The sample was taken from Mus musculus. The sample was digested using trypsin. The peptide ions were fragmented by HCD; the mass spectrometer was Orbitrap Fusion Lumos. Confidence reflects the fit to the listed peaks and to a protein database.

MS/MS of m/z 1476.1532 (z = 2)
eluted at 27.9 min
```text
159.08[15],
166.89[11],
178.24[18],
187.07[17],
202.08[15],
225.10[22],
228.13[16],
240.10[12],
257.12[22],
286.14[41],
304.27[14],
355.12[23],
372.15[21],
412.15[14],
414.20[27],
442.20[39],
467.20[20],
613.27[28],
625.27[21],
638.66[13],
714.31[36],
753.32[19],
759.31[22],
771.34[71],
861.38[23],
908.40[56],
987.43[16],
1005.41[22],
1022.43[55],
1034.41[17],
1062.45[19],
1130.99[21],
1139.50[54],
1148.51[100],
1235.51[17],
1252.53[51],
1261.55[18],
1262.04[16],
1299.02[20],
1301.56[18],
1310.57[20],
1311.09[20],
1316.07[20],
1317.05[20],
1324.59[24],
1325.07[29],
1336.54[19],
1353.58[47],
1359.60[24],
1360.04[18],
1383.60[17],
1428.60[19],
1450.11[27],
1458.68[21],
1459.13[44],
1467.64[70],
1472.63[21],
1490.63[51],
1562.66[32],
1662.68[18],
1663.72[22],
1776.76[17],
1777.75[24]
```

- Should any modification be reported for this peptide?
  Modifications to report: none.

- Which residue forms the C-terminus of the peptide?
  Q = glutamine.

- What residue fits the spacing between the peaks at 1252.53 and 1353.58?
  A difference of 101.05 is observed; it matches threonine (T), residue mass 101.05.

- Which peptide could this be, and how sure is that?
  1) DAVQQDGFNSLNTAHTTENHGTGNHSAQ (confidence 99%)

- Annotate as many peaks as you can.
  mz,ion
159.08,a2
187.07,b2
202.08,int. NS
225.10,int. HS
228.13,int. VQ
257.12,int. QQ
286.14,b3
372.15,int. QQD
414.20,b4
442.20,y4
613.27,y6
753.32,y8-H2O
771.34,y8
861.38,b8
908.40,y9
1005.41,y10-NH3
1022.43,y10
1062.45,b10
1139.50,y22-NH3(2+)
1235.51,y12-NH3
1252.53,y12
1325.07,y25-NH3(2+)
1336.54,y13-NH3
1353.58,y13
1467.64,p-NH3(2+)
1472.63,y14-H2O
1490.63,y14
1776.76,y17
1777.75,y17 13C

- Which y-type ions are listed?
  y4, y6, y8, y9, y10, y12, y13, y14 and y17.

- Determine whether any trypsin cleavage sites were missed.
  Missed sites: 0.

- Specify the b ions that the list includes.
  b2, b3, b4, b8 and b10.